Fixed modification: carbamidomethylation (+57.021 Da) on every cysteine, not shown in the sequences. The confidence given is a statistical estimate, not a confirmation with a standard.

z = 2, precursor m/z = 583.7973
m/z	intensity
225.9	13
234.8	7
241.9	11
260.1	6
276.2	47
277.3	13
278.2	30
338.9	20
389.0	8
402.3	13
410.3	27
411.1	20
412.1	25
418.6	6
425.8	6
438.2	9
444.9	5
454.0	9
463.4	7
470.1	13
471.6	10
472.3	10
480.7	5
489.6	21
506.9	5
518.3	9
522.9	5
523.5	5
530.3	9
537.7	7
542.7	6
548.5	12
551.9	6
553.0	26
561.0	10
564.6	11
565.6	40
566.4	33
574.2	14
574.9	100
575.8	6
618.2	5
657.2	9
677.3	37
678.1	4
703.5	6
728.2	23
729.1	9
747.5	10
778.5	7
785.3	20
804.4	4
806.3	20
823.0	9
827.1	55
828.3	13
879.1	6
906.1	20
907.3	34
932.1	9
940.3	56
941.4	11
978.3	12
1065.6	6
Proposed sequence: TSATEFQNIR, 99%
Modified residues: none
Formula: C49H79N15O18
Calculated mass: 1165.5728 Da
Matched intensity: 24%
Bonds covered: 7 of 9
Precursor neutral mass: 1165.580 Da
Fragment ions: 574.9 = p-18^2, 677.3 = y5, 907.3 = y7, 806.3 = y6, 402.3 = y3, 978.3 = y8, 241.9 = b3-18, 530.3 = y4, 260.1 = b3, 1065.6 = y9

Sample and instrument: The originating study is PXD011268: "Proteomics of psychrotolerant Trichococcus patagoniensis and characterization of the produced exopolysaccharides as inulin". The specimen is from Trichococcus patagoniensis. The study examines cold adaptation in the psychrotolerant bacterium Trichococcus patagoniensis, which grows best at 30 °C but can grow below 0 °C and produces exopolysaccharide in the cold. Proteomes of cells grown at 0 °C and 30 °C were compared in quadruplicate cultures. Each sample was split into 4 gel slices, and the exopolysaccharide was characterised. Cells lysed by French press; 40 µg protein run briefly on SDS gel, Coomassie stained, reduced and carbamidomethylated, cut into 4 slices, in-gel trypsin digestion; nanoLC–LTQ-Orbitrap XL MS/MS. Proteins were proteolysed with trypsin. The fragmentation method was CID. Low-resolution MS/MS; allow 0.5 m/z on fragment masses.